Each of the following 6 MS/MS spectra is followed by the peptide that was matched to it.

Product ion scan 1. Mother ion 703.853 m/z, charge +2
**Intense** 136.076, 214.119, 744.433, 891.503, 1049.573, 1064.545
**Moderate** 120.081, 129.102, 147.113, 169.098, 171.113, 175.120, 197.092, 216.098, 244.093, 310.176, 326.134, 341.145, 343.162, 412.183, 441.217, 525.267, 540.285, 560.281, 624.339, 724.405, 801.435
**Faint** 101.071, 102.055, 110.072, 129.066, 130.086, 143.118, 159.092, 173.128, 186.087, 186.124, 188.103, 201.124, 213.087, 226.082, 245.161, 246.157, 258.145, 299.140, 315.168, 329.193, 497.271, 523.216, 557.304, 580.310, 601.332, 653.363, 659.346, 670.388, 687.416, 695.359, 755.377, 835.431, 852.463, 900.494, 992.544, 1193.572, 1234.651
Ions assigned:
101.071 → Imm-Q
102.055 → Imm-E
129.102 → y(1)-H2O
130.086 → y(1)-NH3
136.076 → Imm-Y
147.113 → y(1)
186.124 → a(2)
197.092 → b(2)-NH3
213.087 → int. PD
214.119 → b(2)
216.098 → int. NE-CO
226.082 → int. NE-H2O
244.093 → int. NE
310.176 → y(2)
315.168 → a(3)
326.134 → b(3)-NH3
341.145 → int. NEP
343.162 → b(3)
412.183 → int. PDQA
441.217 → y(3)
525.267 → int. PDQAI
540.285 → y(4)
624.339 → int. PDQAIV
653.363 → y(5)
724.405 → y(6)
835.431 → y(7)-NH3
852.463 → y(7)
1064.545 → y(9)
ID: VNEPDQAIVMYK
How sure: 99%
Modified residues: none; Order not shown by the fragments: V1-N2, P4-D5

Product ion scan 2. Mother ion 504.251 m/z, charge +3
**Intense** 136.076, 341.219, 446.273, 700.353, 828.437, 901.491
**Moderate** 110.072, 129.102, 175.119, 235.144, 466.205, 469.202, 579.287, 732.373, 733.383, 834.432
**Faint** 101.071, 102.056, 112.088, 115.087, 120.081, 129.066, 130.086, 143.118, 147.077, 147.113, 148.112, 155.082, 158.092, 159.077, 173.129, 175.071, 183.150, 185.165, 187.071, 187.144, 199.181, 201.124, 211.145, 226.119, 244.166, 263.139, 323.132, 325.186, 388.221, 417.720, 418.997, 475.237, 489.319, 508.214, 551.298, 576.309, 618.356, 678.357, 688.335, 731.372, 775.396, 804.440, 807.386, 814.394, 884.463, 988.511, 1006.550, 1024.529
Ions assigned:
101.071 → a(1)
102.056 → Imm-E
110.072 → Imm-H
112.088 → Imm-R-NH3
136.076 → Imm-Y
158.092 → y(1)-NH3
175.119 → y(1)
325.186 → int. PLN
469.202 → b(5)-H2O
475.237 → y(3)
700.353 → y(5)
814.394 → y(6)
1024.529 → y(8)
ID: QATGEPLNPQYHR
How sure: 90%
Modified residues: none; Order not shown by the fragments: Q1-E5, P6-L7, P9-Q10, Y11-H12

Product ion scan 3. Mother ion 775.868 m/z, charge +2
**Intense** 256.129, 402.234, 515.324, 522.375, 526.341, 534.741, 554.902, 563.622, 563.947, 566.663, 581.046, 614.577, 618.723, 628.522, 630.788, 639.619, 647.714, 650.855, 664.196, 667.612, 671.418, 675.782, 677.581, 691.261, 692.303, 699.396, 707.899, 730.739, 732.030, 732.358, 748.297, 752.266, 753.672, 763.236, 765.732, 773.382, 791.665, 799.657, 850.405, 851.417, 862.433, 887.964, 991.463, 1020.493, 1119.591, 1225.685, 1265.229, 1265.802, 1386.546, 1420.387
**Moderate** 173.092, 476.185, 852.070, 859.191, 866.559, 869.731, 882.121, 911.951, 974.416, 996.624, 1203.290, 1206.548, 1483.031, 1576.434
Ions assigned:
173.092 → b(2)
256.129 → b(3)-H2O
402.234 → y(4)
630.788 → y(14)-NH3(2+)
862.433 → y(10)
974.416 → b(11)-NH3
991.463 → y(11)
1206.548 → y(13)
ID: TATASQEGSGTGTPSAK
How sure: 90%
Modified residues: none; Order not shown by the fragments: T1-A2, T3-A4, S5-Q6, G8-T13, P14-K17

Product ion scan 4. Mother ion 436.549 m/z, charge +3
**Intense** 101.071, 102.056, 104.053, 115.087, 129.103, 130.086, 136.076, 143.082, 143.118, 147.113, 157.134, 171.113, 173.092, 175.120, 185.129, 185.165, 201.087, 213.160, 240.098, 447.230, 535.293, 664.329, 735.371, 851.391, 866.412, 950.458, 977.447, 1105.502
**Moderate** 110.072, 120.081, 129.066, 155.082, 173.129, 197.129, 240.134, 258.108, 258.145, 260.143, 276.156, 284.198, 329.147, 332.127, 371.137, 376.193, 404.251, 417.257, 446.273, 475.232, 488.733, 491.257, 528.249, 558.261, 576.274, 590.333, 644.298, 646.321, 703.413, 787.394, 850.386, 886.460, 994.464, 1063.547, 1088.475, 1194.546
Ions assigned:
101.071 → Imm-Q
102.056 → Imm-E
104.053 → Imm-M
129.103 → y(1)-H2O
130.086 → y(1)-NH3
147.113 → y(1)
157.134 → a(2)
185.129 → b(2)
258.145 → y(2)-H2O
276.156 → y(2)
329.147 → int. AEQ
332.127 → int. MAE
404.251 → y(3)
488.733 → y(8)-H2O(2+)
535.293 → y(4)
646.321 → y(5)-H2O
664.329 → y(5)
735.371 → y(6)
866.412 → y(7)
977.447 → y(8)-NH3
994.464 → y(8)
1105.502 → y(9)-H2O
1194.546 → y(10)
ID: LAEQMAEMKEK
How sure: 99%
Modified residues: none; Order not shown by the fragments: none

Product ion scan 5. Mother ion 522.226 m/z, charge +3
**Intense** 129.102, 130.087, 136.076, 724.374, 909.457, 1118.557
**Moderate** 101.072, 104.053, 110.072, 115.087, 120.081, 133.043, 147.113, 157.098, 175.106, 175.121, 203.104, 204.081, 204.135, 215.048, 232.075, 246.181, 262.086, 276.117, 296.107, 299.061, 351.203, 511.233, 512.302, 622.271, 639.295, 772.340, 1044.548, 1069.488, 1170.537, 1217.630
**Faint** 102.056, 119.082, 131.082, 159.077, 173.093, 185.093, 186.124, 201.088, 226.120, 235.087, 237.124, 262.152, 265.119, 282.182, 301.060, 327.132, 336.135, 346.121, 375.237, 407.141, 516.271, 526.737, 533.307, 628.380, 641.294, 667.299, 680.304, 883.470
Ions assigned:
101.072 → Imm-Q
110.072 → Imm-H
133.043 → Imm-C(cam)
136.076 → Imm-Y
175.121 → y(1)
204.081 → a(2)
232.075 → b(2)
262.152 → y(2)
346.121 → int. C[Carbamidomethyl]GQ
375.237 → y(3)
512.302 → y(4)
526.737 → y(9)-NH3(2+)
667.299 → y(11)(2+)
724.374 → y(6)
909.457 → y(8)
1069.488 → y(9)
1170.537 → y(10)
ID: AC[Carbamidomethyl]YTC[Carbamidomethyl]GQPDHLSR
How sure: 99%
Modified residues: carbamidomethylation on C2 and carbamidomethylation on C5; Order not shown by the fragments: A1-C2, G6-Q7, P8-D9

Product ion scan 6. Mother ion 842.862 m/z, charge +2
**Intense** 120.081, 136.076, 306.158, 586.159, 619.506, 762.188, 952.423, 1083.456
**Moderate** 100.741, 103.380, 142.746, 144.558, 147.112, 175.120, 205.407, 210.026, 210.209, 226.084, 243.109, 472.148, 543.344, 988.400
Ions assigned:
175.120 → y(1)
226.084 → b(2)-NH3
243.109 → b(2)
306.158 → y(2)
472.148 → b(4)-NH3
952.423 → y(8)
1083.456 → y(9)
ID: QNMDLMTELMGDMR
How sure: 90%
Modified residues: none; Order not shown by the fragments: Q1-N2, M3-L5, T7-D12

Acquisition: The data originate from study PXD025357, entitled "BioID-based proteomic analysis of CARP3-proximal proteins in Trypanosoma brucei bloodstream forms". The sample was taken from Trypanosoma brucei. Enzymatic digestion was performed using trypsin. Which instrument? Q Exactive. Fragment peaks have been charge-reduced to 1+ wherever their charge could be determined.